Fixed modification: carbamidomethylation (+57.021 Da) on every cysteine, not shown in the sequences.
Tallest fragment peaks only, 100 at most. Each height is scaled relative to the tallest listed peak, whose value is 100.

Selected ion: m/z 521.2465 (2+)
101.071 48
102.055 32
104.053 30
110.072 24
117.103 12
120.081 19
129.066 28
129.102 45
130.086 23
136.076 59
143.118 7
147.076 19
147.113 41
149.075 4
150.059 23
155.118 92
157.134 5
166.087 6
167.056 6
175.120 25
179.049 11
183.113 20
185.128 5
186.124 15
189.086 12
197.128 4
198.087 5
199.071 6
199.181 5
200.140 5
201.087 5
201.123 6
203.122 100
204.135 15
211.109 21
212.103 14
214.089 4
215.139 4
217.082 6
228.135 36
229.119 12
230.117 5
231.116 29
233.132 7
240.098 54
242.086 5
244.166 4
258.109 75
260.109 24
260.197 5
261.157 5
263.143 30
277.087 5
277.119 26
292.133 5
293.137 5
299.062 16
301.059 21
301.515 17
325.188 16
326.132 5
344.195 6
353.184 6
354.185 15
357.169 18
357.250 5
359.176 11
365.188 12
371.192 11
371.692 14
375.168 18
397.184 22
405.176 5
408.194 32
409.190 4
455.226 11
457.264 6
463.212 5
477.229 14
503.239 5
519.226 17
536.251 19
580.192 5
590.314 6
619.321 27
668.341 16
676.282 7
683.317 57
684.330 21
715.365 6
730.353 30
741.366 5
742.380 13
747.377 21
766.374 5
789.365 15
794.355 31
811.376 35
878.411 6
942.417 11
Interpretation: VMQFQGM[Oxidation]GK
Est. probability: 99%
Calculated monoisotopic mass: 1040.4783 Da
Precursor mass error: +0.1 ppm
Matched intensity: 35%
Backbone bonds with an ion: 7 of 8
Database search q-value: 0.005
Source protein: Legumain (LGMN, A0A8V0YSF6)
Residues: 280-288
Residues the ladder does not order: G6-M7
Annotation: 203.12 [a2], 683.32 [y6], 101.07 [imm. Q], 129.10 [y1-H2O], 147.11 [y1], 811.38 [y7], 408.19 [y4], 794.36 [y7-NH3], 104.05 [imm. M], 231.12 [b2], 619.32 [y6-CH4SO], 130.09 [y1-NH3], 747.38 [y7-CH4SO], 536.25 [y5], 120.08 [imm. F], 519.23 [y5-NH3], 186.12 [y2-H2O], 204.14 [y2], 942.42 [y8], 359.18 [b3], 344.20 [y4-CH4SO]

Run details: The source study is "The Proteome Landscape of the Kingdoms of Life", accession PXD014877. Experimental condition: organism: Gallus gallus; fraction: high-pH fraction 7. Cleaved with trypsin. Note that the data were acquired on Q Exactive with HCD fragmentation.